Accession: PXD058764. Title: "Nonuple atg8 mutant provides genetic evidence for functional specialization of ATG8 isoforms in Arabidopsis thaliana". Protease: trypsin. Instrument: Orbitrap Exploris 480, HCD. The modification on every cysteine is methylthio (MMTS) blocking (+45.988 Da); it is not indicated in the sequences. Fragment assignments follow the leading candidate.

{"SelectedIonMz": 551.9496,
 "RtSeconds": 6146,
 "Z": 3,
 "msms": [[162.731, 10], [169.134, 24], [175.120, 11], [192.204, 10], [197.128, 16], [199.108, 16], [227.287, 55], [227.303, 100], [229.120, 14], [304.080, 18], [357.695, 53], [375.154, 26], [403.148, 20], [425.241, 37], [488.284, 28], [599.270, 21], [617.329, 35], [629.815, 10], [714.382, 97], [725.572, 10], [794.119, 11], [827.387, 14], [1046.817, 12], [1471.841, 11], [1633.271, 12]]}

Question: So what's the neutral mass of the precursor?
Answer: The calculation (m/z − 1.00728) × 3 returns 1652.827 Da.

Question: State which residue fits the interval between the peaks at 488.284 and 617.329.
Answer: It works out to 129.045, which fits glutamate (E) (residue mass 129.043).

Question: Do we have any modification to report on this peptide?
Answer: No reportable modification.

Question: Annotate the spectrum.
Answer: 175.120 is y1 | 488.284 is y4 | 617.329 is y5 | 714.382 is y6 | 357.695 is y6 2+ | 304.080 is b3 | 403.148 is b4 | 599.270 is b6 | 827.387 is b8 | 375.154 is a4 | 169.134 is internal VP-CO | 197.128 is internal VP | 229.120 is internal ID | 425.241 is internal PVID

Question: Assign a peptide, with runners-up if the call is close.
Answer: CPGVPVIDLPEAIER
P(correct): 99%

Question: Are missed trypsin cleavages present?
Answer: None.